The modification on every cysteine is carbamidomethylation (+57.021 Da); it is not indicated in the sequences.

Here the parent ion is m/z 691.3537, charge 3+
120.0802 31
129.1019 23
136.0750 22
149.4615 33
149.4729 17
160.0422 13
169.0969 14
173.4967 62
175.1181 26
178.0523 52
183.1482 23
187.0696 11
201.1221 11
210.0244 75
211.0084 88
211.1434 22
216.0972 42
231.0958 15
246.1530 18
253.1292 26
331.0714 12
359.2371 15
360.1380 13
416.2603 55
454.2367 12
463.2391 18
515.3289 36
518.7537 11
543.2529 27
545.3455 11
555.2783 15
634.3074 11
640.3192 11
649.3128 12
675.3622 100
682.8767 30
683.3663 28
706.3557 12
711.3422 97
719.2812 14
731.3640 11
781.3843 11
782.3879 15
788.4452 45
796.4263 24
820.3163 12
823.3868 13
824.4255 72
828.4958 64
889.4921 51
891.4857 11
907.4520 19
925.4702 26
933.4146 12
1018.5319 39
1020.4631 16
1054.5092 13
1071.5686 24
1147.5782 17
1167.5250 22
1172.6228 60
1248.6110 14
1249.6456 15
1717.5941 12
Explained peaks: 175.1181 = y1 | 246.1530 = y2 | 359.2371 = y3 | 416.2603 = y4 | 515.3289 = y5 | 675.3622 = y6 | 788.4452 = y7 | 889.4921 = y8 | 1018.5319 = y9 | 1147.5782 = y10 | 1248.6110 = y11 | 543.2529 = b5 | 711.3422 = b7 | 824.4255 = b8 | 925.4702 = b9 | 463.2391 = b9²⁺ | 1054.5092 = b10 | 907.4520 = b9-H2O | 454.2367 = b9-H2O²⁺ | 518.7537 = b10-H2O²⁺ | 796.4263 = a8 | 360.1380 = int(TEE)
Candidate: ARGEEPAITEETLCVGLAR (99%)
Mods: only the fixed ones
Theoretical neutral mass: 2071.0368 Da
Mass error: +1.2 ppm
Matched intensity: 42%
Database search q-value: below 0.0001
Residues the ladder does not order: A1-E5, P6-A7

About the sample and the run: Origin (species): Mus musculus. Proteins were proteolysed with trypsin. For these measurements the instrument was Orbitrap Fusion Lumos and fragmentation was done by HCD.